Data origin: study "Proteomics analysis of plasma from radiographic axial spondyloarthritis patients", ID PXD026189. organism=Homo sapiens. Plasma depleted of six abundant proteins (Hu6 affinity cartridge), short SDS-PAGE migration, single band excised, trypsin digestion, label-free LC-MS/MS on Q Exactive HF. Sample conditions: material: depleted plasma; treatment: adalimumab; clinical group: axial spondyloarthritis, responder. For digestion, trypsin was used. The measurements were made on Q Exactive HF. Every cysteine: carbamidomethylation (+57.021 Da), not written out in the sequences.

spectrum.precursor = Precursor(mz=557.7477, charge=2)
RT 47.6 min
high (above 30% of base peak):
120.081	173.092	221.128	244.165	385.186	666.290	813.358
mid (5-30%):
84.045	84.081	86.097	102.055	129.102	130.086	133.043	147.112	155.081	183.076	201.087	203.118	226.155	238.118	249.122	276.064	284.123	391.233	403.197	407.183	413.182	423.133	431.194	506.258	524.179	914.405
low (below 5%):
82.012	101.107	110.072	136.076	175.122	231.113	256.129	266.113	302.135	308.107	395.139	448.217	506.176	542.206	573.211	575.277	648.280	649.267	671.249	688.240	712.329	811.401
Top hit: EATFCDFPK (confident)
PTMs: only the fixed ones | Molecular formula: C50H71N11O16S | Share of listed intensity explained: 84% | Protein match: Complement factor H-related protein 1 (CFHR1, Q03591) | Species: Homo sapiens | Observed mass: 1113.481 Da | Order not shown by the fragments: E1-A2
Peak identities: 84.045 = E-H2O immonium, 84.081 = K-NH3 immonium, 101.107 = K immonium, 102.055 = a1, 120.081 = F immonium, 129.102 = y1-H2O, 130.086 = y1-NH3, 133.043 = C(cam) immonium, 147.112 = y1, 173.092 = a2, 183.076 = b2-H2O, 201.087 = b2, 221.128 = int TF-CO, 226.155 = y2-H2O, 231.113 = int TF-H2O, 244.165 = y2, 249.122 = int TF, 276.064 = int CD, 284.123 = b3-H2O, 302.135 = b3, 308.107 = int FC, 391.233 = y3, 407.183 = y6²⁺, 423.133 = int FCD, 431.194 = b4-H2O, 506.258 = y4, 524.179 = int TFCD, 648.280 = y5-H2O, 649.267 = y5-NH3, 666.290 = y5, 813.358 = y6, 914.405 = y7